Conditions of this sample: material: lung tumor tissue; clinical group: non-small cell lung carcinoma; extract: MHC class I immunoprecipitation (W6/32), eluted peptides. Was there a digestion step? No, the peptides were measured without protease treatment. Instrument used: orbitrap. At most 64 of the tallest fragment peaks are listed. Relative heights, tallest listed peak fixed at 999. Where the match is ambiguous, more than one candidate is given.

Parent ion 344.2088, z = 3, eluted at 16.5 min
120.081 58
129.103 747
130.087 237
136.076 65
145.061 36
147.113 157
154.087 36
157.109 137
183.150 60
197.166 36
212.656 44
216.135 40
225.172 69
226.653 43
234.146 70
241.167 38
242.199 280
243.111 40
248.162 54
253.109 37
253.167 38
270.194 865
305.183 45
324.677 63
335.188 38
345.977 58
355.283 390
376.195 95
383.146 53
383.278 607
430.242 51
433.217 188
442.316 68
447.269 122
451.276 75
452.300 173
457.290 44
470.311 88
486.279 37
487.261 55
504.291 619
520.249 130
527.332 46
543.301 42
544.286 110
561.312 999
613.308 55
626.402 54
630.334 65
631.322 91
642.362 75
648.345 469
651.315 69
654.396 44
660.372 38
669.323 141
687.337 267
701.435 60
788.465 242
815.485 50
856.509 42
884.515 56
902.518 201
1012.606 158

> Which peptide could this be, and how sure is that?
1. RLLSGGGRSK (confidence 0.99)

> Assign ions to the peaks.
{"561.312": "y6", "270.194": "b2", "129.103": "y1-18", "504.291": "y5", "383.278": "b3", "648.345": "y7", "355.283": "a3", "242.199": "a2", "130.087": "y1-17", "452.300": "b4-18", "147.113": "y1", "447.269": "y4", "544.286": "y6-17", "631.322": "y7-17", "470.311": "b4", "234.146": "y2", "442.316": "a4", "630.334": "y7-18", "324.677": "y7^2+", "884.515": "b9", "487.261": "y5-17", "430.242": "y4-17", "527.332": "b5", "226.653": "b4-18^2+", "856.509": "y9-18", "543.301": "y6-18", "216.135": "y2-18", "253.167": "b2-17", "486.279": "y5-18", "145.061": "internal-SG"}